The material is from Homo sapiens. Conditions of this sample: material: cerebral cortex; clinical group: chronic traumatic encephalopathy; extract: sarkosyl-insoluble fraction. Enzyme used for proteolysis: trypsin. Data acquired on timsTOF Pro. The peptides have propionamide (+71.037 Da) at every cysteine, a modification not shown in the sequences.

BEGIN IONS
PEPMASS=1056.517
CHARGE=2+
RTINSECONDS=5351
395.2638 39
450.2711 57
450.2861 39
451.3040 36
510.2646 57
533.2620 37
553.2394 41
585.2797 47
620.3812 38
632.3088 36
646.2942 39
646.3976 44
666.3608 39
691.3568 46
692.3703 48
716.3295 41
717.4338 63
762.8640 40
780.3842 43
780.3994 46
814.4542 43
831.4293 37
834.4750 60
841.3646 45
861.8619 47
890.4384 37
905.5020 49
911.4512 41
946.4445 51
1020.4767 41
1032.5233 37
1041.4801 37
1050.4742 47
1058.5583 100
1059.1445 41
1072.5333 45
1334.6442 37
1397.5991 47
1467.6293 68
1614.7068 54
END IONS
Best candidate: GLTLLFASGDSGAGCWSVSGR (tentative)
Precursor neutral mass: 2111.019 Da
Peaks accounted for: 1467.6293 y15 | 1614.7068 y16 | 1050.4742 y10 | 691.3568 y6